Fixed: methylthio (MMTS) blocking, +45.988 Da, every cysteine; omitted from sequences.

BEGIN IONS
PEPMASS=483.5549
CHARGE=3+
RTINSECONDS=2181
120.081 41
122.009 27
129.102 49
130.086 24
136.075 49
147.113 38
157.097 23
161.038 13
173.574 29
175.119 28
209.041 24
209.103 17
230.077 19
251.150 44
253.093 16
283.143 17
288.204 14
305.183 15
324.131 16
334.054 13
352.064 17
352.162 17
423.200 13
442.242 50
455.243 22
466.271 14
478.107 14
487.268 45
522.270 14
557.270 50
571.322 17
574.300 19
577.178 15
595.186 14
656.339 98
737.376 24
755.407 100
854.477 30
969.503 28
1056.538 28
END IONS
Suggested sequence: VGSCSDVVVDHASK
How sure: 99%
Close rivals: none found
Modifications: only the fixed ones
Formula: C58H97N17O22S2
Calculated mass: 1447.6435 Da
Matched intensity: 59%
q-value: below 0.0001
Protein: Beta-1,4 N-acetylgalactosaminyltransferase 1 (B4galnt1, Q09200)
Position in protein: 473-486
Order taken from the database: V1-G2, S3-C4, A12-S13
Annotated peaks: 129.102: a2; 130.086: y1-NH3; 147.113: y1; 157.097: b2; 209.103: internal HA; 253.093: internal DH; 305.183: y3; 324.131: internal DHA; 334.054: internal CSD-H2O; 352.064: internal CSD; 352.162: internal VDH; 423.200: internal VDHA; 442.242: y4; 557.270: y5; 577.178: b6-H2O; 595.186: b6; 656.339: y6; 755.407: y7; 854.477: y8; 969.503: y9; 1056.538: y10

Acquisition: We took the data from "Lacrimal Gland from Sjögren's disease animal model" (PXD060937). Source organism: Mus musculus. Sample details: material: lacrimal gland; strain: BALB/c; health: healthy control; time: 38 weeks of age; extract: urea lysate, S-Trap tryptic digest. The peptides come from proteins digested with trypsin. Instrument: Orbitrap Fusion ETD (fragmentation by HCD).